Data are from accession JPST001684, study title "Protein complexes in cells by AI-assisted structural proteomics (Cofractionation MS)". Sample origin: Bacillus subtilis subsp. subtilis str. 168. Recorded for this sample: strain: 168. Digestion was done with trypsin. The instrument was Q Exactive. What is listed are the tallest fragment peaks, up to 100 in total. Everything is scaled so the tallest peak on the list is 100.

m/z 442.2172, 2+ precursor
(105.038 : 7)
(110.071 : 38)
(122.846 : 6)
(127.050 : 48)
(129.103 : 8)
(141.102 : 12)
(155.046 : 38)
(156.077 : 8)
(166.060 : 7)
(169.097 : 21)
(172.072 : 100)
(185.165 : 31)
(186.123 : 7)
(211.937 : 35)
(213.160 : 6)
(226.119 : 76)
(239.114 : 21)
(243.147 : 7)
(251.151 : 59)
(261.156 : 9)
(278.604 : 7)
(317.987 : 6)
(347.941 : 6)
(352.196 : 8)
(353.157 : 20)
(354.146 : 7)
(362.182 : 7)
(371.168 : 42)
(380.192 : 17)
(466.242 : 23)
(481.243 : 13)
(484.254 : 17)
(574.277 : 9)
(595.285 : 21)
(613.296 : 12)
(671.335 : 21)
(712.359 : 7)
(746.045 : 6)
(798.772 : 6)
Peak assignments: y3+ +HTN at 371.168, y4+ +I at 484.254, y5+ +E at 613.296, y6+ +V at 712.359, b2+ +GN at 172.072, y3-H2O+ at 353.157, y3-NH3+ at 354.146, y4-H2O+ at 466.242, y5-H2O+ at 595.285, b2-NH3+ at 155.046, a3+ at 243.147, internal HT at 239.114, internal IH at 251.151, internal IHT at 352.196, internal EIH-H2O at 362.182, internal EIH at 380.192, internal EIHT at 481.243, immonium H at 110.071
Candidate: GNVEIHTN [99%]
PTMs: none; Calculated mass: 882.4195 Da; Error: +0.3 ppm; Bond coverage: 4 of 7; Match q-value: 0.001; Source protein: Dihydrolipoyl dehydrogenase (pdhD, P21880); Position in protein: 231-238; Protein's organism: Bacillus subtilis; Precursor neutral mass: 882.420 Da; Peptide ends: one end was not made by the enzyme; Residues whose order the peaks leave open: G1-N2, H6-N8